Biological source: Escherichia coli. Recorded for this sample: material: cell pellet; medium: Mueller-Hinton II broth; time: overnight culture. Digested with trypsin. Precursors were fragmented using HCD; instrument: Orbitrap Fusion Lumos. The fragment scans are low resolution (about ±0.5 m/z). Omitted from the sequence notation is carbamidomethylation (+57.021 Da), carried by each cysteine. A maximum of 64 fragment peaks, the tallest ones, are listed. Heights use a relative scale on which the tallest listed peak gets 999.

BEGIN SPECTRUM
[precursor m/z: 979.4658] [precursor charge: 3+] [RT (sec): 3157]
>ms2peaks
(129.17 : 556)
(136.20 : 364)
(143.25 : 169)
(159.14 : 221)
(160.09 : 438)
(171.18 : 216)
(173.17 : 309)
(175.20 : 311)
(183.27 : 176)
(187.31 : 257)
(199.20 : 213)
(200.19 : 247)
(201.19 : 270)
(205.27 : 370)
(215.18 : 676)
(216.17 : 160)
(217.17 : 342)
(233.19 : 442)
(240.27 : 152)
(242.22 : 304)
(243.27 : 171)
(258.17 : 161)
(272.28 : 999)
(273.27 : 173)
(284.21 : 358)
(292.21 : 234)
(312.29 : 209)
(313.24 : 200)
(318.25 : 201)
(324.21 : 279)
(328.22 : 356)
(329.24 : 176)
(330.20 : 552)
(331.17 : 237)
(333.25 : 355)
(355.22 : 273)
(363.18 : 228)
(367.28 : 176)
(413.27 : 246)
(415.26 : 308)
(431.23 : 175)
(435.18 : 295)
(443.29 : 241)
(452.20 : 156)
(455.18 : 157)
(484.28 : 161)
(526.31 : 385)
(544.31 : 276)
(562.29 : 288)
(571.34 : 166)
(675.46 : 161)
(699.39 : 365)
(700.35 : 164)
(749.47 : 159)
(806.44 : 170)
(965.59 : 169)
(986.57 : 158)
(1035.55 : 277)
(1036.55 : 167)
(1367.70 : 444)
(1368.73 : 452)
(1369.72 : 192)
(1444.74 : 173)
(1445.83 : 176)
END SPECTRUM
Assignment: MTISELLQYCMAKPGAEQSVHNDWK (0.90)
Theoretical neutral mass: 2935.3667 Da
Error: +3.0 ppm
Intensity explained: 38%
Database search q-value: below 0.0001
Protein match: Uncharacterized protein YjbR (yjbR, P0AF51)
Position in protein: 1-25
Organism: Escherichia coli
Neutral mass: 2935.376 Da
Stretches of unproven order: M1-T2, I3-S4, E5-K13, P14-Q18, S19-V20, H21-D23, W24-K25
Fragment annotation: 333.25 y2+, 699.39 y5+, 443.29 y7++, 1367.70 y12+, 233.19 b2+, 217.17 b4++, 129.17 y1-H2O+, 431.23 y3-NH3+, 215.18 b2-H2O+, 328.22 b3-H2O+, 415.26 b4-H2O+, 205.27 a2+, 318.25 a3+, 544.31 b5-H2O+ or y4-H2O+, 562.29 y4+ or b5+, 675.46 b6+ or y12-H2O++, 136.20 Y immonium, 159.14 W immonium, 700.35 y5+ M+1, 1368.73 y12+ M+1